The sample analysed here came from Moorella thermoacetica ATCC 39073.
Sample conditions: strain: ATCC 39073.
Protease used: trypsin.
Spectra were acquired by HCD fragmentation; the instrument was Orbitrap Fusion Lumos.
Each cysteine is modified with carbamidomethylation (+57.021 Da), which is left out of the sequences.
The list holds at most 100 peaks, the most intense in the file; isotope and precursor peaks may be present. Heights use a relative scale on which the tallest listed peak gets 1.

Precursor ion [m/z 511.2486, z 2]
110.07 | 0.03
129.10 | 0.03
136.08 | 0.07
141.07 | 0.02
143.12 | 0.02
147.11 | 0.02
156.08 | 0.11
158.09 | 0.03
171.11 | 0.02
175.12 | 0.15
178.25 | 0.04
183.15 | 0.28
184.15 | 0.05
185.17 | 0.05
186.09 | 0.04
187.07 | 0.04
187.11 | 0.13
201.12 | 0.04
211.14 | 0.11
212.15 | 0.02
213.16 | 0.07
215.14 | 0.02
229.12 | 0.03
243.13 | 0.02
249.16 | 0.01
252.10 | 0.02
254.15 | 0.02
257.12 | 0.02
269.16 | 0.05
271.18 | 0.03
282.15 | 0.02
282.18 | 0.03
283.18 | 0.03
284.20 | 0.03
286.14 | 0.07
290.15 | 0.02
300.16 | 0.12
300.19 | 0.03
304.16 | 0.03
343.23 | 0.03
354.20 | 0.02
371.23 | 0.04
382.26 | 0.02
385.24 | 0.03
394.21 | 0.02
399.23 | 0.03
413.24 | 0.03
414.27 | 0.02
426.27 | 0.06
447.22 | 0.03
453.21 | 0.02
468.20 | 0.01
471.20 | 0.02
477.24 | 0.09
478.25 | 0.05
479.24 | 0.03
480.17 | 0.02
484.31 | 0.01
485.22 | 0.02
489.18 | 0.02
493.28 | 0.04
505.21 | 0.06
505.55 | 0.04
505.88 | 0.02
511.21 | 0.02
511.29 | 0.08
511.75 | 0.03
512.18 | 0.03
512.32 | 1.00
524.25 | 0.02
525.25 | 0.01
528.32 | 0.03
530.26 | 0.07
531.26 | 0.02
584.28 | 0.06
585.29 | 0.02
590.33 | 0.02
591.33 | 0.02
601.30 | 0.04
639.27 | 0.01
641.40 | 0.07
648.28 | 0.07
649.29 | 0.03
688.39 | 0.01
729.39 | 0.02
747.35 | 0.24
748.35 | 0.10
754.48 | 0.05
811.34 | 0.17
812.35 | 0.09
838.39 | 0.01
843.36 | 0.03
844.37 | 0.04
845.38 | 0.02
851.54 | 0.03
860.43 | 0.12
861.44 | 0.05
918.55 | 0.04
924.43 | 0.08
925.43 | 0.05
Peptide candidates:
  PLYYM(+15.99)YR, very likely
Mods: oxidation on M5
Chemical formula: C49H68N10O12S
Calculated monoisotopic mass: 1020.4739 Da
Backbone bonds with an ion: 5 of 6
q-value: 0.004
Observed mass: 1020.483 Da
Stretches of unproven order: M5-Y6
Fragment annotation: 175.12 (y(1)); 485.22 (y(3)); 648.28 (y(4)); 811.34 (y(5)); 924.43 (y(6)); 211.14 (b(2)); 158.09 (y(1)-NH3); 584.28 (y(4)-CH4SO); 747.35 (y(5)-CH4SO); 860.43 (y(6)-CH4SO); 183.15 (a(2)); 479.24 (precursor-CH4SO++); 136.08 (imm Y); 184.15 (a(2) isotope); 212.15 (b(2) isotope); 585.29 (y(4)-CH4SO isotope); 649.29 (y(4) isotope); 748.35 (y(5)-CH4SO isotope); 812.35 (y(5) isotope); 861.44 (y(6)-CH4SO isotope); 925.43 (y(6) isotope)